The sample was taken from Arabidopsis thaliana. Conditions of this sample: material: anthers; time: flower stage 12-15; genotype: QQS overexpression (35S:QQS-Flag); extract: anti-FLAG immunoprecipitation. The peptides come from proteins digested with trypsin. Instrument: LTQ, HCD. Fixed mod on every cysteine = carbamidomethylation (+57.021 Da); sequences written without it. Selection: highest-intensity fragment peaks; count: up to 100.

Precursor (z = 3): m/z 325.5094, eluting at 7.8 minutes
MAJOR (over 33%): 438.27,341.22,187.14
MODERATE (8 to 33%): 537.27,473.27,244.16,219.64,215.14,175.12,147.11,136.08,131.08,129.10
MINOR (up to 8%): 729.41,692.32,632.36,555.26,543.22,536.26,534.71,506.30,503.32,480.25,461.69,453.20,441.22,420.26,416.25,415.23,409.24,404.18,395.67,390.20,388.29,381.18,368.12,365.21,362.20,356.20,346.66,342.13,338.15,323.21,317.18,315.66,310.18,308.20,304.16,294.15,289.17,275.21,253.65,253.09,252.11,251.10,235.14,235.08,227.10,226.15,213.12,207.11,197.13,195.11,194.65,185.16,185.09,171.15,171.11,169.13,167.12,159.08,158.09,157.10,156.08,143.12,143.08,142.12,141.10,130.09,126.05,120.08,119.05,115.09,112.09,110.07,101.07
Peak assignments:
  129.10 y1-H2O
  130.09 y1-NH3
  131.08 a2
  147.11 y1
  159.08 b2
  194.65 y3 2+
  275.21 y2
  356.20 y6-H2O 2+
  365.21 y6 2+
  388.29 y3
  503.32 y4
  632.36 y5
  729.41 y6
Proposed sequence: SASPEDLKK
Est. probability: 0.90
Alternative assignments: none close
Formula: C41H71N11O16
Error: -1.7 ppm
Explained intensity: 12%
Bond coverage: 7 of 8
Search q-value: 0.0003